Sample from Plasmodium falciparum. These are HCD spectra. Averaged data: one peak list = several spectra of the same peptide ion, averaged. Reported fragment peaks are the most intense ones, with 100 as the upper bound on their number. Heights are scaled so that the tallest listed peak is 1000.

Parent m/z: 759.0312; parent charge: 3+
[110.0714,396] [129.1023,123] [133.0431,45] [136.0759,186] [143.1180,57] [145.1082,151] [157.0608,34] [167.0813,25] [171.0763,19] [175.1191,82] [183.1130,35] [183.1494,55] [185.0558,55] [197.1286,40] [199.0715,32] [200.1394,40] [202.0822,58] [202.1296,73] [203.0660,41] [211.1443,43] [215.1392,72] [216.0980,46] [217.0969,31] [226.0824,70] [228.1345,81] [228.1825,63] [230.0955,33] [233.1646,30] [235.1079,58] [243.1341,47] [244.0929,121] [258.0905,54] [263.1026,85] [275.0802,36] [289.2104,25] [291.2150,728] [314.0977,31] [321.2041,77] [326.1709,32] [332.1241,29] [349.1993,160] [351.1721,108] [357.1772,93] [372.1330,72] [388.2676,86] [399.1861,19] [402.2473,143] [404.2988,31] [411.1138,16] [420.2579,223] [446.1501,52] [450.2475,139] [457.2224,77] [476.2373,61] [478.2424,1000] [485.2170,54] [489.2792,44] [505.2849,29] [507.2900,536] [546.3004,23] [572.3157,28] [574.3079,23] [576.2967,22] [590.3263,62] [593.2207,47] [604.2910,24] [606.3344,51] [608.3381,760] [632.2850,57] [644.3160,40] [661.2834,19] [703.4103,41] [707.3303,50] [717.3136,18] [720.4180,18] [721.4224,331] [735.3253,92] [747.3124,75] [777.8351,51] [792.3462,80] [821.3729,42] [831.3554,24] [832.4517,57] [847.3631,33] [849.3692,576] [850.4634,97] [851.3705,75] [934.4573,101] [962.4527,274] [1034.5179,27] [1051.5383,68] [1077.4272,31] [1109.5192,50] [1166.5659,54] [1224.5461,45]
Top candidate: [iTRAQ4plex]-GFEPC[Carbamidomethyl]GGLFDSNELTSEK[iTRAQ4plex] (confidence 0.99)
Molecular formula: C93[13C]6H151N23[15N]2O34S; Backbone bonds with an ion: 15 of 17; Protein's organism: Plasmodium falciparum; Residues the ladder does not order: P4-C5, S11-N12
Fragment annotation: imm C(cam) at 133.04, tag ion at 145.11, int. DS-H2O at 185.06, int. LT-H2O at 197.13, int. SN at 202.08, b1 at 202.13, int. DS at 203.07, int. LT at 215.14, int. NE-CO at 216.10, int. NE-H2O at 226.08, int. GGL at 228.13, int. PC[Carbamidomethyl]-CO at 230.10, int. FD-CO at 235.11, int. EL at 243.13, int. NE at 244.09, int. PC[Carbamidomethyl] at 258.09, int. FD at 263.10, int. C[Carbamidomethyl]GG at 275.08, y1 at 291.22, a2 at 321.20, b2 at 349.20, int. NEL at 357.18, int. PC[Carbamidomethyl]GG at 372.13, y2-H2O at 402.25, y2 at 420.26, int. DSNE at 446.15, a3 at 450.25, b3 at 478.24, int. PC[Carbamidomethyl]GGL at 485.22, y3-H2O at 489.28, y3 at 507.29, y4-H2O at 590.33, y4 at 608.34, int. PC[Carbamidomethyl]GGLF at 632.29, y5-H2O at 703.41, a5 at 707.33, b5-H2O at 717.31, y5 at 721.42, b5 at 735.33, b6 at 792.35, a7 at 821.37, b7-H2O at 831.36, y6-H2O at 832.45, b7 at 849.37, y6 at 850.46, a8 at 934.46, b8 at 962.45, y8-NH3 at 1034.52, y8 at 1051.54, b9 at 1109.52, y9 at 1166.57, b10 at 1224.55